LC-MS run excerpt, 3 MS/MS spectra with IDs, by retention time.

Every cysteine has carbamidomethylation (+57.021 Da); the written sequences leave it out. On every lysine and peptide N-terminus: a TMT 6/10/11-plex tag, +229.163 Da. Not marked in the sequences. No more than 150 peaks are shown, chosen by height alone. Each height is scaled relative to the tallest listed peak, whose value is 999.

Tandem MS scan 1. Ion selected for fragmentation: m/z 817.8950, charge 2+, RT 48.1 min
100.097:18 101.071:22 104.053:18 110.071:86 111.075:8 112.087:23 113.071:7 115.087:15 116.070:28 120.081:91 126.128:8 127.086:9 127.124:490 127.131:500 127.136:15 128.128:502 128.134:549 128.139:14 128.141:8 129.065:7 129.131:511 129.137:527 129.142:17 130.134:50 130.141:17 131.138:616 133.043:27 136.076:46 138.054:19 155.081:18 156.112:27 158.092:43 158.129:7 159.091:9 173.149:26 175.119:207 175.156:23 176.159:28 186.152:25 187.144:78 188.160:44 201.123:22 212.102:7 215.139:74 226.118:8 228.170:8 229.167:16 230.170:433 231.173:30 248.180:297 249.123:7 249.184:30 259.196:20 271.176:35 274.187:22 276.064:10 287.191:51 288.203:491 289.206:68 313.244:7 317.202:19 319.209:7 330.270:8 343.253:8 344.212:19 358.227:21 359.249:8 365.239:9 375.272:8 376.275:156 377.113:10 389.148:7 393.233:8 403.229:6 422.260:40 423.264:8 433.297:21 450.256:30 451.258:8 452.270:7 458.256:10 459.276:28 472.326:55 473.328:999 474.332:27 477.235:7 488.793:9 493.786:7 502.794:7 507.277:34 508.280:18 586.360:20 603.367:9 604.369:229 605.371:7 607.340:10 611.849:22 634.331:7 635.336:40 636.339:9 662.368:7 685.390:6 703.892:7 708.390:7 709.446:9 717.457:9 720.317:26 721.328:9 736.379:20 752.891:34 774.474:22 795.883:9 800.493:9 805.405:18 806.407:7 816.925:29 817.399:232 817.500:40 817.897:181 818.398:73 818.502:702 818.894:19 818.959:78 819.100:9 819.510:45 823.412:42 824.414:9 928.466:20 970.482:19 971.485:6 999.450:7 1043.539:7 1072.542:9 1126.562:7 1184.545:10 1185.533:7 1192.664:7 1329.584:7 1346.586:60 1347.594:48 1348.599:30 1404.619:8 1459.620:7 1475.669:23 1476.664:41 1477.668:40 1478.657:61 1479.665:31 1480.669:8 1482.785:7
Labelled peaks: y1 +R = 175.119, y2 +I = 288.203, y3 +D = 403.229, y8 = 999.450, y10 +GQ = 1184.545, b1 +G = 287.191, b2 +Y = 450.256, b3 +G = 507.277, b4 +Q = 635.336, b5 +T = 736.379, b6 +S = 823.412, b7 +F = 970.482, b10 +TCD = 1346.586, y1-NH3 = 158.092, y2-NH3 = 271.176, b6-H2O = 805.405, a1 = 259.196, a2 = 422.260, a4 = 607.340, a5 = 708.390, parent 2+ = 817.399, internal TCD = 377.113, internal CDI = 389.148, immonium Q = 101.071, immonium R-NH3 = 112.087, immonium F = 120.081, immonium C(cam) = 133.043, immonium Y = 136.076, intact tag = 230.170, reporter ion = 126.128, reporter ion = 127.124, reporter ion = 127.131, reporter ion = 127.136, reporter ion = 128.128, reporter ion = 128.134, reporter ion = 128.139, reporter ion = 128.141, reporter ion = 129.131, reporter ion = 129.137, reporter ion = 129.142, reporter ion = 130.134, reporter ion = 130.141, reporter ion = 131.138, intact tag M+1 = 231.173, y2 M+1 = 289.206, a2 M+1 = 423.264, b2 M+1 = 451.258, b3 M+1 = 508.280, b4 M+1 = 636.339, b6-H2O M+1 = 806.407, parent 2+ M+1 = 817.897, parent 2+ M+2 = 818.398, parent 2+ M+3 = 818.894, b6 M+1 = 824.414, b7 M+1 = 971.485, b10 M+1 = 1347.594, b10 M+2 = 1348.599
Candidate: GYGQTSFTCDIR as its M+1 isotope
Probability: 99%

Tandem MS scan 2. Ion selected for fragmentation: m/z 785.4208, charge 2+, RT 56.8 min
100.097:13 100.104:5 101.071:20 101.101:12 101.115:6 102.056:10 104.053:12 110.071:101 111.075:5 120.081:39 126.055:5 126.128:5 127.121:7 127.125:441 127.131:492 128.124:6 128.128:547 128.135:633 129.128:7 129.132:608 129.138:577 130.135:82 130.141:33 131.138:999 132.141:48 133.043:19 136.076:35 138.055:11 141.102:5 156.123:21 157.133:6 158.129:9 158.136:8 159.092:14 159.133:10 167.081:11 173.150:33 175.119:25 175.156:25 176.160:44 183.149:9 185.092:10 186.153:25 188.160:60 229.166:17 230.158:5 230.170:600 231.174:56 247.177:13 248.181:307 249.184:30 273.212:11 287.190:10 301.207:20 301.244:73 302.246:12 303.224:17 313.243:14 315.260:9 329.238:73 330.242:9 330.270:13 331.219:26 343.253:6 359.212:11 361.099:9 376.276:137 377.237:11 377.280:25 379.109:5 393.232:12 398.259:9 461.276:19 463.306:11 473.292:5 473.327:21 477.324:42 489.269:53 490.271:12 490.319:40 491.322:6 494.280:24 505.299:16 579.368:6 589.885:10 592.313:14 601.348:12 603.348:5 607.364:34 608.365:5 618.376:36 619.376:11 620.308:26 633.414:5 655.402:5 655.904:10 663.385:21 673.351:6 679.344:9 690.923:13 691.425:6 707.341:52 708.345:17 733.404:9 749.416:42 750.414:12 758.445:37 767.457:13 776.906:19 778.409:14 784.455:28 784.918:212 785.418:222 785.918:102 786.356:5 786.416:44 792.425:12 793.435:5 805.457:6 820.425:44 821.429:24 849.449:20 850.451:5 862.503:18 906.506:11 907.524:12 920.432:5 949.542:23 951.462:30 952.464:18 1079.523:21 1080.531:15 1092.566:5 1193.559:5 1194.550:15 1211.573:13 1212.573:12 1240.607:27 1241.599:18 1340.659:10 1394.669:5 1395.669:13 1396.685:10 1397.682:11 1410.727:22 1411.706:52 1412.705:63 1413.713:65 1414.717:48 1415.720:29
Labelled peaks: y1 +K = 376.276, y2 +N = 490.319, y3 +Q = 618.376, y4 +M = 749.416, y5 +L = 862.503, y8 +CMS = 1240.607, b1 +V = 329.238, b2 +C = 489.269, b3 +M = 620.308, b4 +S = 707.341, b5 +L = 820.425, b6 +M = 951.462, b7 +Q = 1079.523, b8 +N = 1193.559, y2-NH3 = 473.292, y3-NH3 = 601.348, a1 = 301.244, a2 = 461.276, a3 = 592.313, a4 = 679.344, a5 = 792.425, parent 2+ = 784.918, internal CMS-H2O = 361.099, internal CMS = 379.109, immonium Q = 101.071, immonium M = 104.053, immonium C(cam) = 133.043, intact tag = 230.170, reporter ion = 126.128, reporter ion = 127.121, reporter ion = 127.125, reporter ion = 127.131, reporter ion = 128.124, reporter ion = 128.128, reporter ion = 128.135, reporter ion = 129.128, reporter ion = 129.132, reporter ion = 129.138, reporter ion = 130.135, reporter ion = 130.141, reporter ion = 131.138, reporter ion M+1 = 132.141, intact tag M+1 = 231.174, a1 M+1 = 302.246, b1 M+1 = 330.242, y1 M+1 = 377.280, b2 M+1 = 490.271, y2 M+1 = 491.322, y3 M+1 = 619.376, b4 M+1 = 708.345, y4 M+1 = 750.414, parent 2+ M+1 = 785.418, parent 2+ M+2 = 785.918, parent 2+ M+3 = 786.416, a5 M+1 = 793.435, b5 M+1 = 821.429, b6 M+1 = 952.464, b7 M+1 = 1080.531
Candidate: VCMSLMQNK as its M+1 isotope
Probability: 99%

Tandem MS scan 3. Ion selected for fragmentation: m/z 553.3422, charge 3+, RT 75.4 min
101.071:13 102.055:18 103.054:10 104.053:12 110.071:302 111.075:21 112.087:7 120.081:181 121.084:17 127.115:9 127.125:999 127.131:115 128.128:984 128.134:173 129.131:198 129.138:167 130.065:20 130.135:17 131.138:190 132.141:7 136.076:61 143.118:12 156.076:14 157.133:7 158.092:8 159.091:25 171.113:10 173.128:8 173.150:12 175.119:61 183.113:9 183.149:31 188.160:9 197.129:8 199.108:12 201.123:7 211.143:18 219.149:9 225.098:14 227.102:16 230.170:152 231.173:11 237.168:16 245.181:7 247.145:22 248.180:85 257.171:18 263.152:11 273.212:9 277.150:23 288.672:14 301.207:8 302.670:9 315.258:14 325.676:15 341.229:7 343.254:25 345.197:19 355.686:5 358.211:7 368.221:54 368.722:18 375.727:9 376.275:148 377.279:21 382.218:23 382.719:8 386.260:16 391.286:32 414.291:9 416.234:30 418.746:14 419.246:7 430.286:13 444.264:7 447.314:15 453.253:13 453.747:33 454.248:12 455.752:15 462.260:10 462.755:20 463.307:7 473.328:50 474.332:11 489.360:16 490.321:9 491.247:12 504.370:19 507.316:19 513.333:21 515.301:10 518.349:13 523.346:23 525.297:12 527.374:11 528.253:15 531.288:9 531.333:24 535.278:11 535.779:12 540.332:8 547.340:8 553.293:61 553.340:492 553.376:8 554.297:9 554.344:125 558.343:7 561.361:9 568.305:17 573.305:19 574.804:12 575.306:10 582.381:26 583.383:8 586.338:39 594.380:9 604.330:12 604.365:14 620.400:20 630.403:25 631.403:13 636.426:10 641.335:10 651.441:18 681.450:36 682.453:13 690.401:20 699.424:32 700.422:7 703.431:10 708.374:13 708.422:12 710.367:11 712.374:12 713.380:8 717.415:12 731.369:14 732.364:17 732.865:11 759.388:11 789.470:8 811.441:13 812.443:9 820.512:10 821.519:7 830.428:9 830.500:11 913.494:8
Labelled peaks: y1 +K = 376.275, y2 +M = 507.316, y3 +L = 620.400, y5 +SL = 820.512, b2 +VD = 444.264, b3 +A = 515.301, b4 +A = 586.338, b5 +L = 699.424, b6 2+ +H = 418.746, b7 2+ +S = 462.260, b7-H2O 2+ = 453.253, a4 = 558.343, immonium M = 104.053, immonium H = 110.071, intact tag = 230.170, reporter ion = 127.125, reporter ion = 127.131, reporter ion = 128.128, reporter ion = 128.134, reporter ion = 129.131, reporter ion = 129.138, reporter ion = 130.135, reporter ion = 131.138, immonium H M+1 = 111.075, reporter ion M+1 = 132.141, intact tag M+1 = 231.173, y1 M+1 = 377.279, b6 2+ M+1 = 419.246, b5 M+1 = 700.422, y5 M+1 = 821.519
Candidate: VDAALHSLLMK as its M+2 isotope
Probability: 90%

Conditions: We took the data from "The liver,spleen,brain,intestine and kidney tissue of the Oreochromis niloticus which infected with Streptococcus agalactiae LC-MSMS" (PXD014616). Species: Oreochromis niloticus niloticus. Nile tilapia were infected with a virulent Streptococcus agalactiae strain (HN016) or its attenuated passage-derived strain (YM001), alongside uninfected controls, to study how the pathogen causes acute meningitis. Host tissues were analysed by TMT-labelled quantitative proteomics with high-pH peptide fractionation. Experimental condition: fraction: 10. Protease for the digest: trypsin. Instrument = Q Exactive; fragmentation = HCD.